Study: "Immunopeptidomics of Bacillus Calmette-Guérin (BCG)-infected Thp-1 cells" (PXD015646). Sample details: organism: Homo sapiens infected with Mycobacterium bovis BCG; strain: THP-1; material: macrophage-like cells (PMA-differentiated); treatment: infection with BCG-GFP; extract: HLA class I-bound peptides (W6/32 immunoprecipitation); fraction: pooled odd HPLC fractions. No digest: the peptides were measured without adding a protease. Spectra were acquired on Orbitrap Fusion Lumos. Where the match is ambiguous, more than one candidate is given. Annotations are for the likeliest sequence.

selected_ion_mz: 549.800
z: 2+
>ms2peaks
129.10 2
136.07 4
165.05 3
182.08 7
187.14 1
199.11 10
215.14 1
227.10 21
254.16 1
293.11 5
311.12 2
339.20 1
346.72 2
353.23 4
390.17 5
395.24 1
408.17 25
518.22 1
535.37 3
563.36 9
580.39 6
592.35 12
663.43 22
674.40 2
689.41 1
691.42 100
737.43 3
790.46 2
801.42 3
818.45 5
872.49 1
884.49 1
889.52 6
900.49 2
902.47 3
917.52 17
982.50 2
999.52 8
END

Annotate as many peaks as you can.
182.08 is y1, 311.12 is y2, 408.17 is y3, 902.47 is y7, 999.52 is y8, 353.23 is b3, 563.36 is b5, 691.42 is b6, 917.52 is b8, 293.11 is y2-H2O, 390.17 is y3-H2O, 518.22 is y4-H2O, 982.50 is y8-NH3, 674.40 is b6-NH3, 900.49 is b8-NH3, 535.37 is a5, 663.43 is a6, 889.52 is a8, 199.11 is internal-PE-CO, 227.10 is internal-PE, 254.16 is internal-PR, 339.20 is internal-PLQ, 592.35 is internal-PRPLQ, 689.41 is internal-PRPLQP, 136.07 is Imm-Y

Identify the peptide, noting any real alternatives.
VPRPLQPEY, 0.99

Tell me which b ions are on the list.
b3, b5, b6 and b8.

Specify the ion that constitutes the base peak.
At m/z 691.42 the ion is b6, which denotes the first 6 residues (VPRPLQ), charge 1+.

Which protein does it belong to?
Serine/threonine-protein kinase D3 (PRKD3, O94806, Homo sapiens), residues 224 to 232.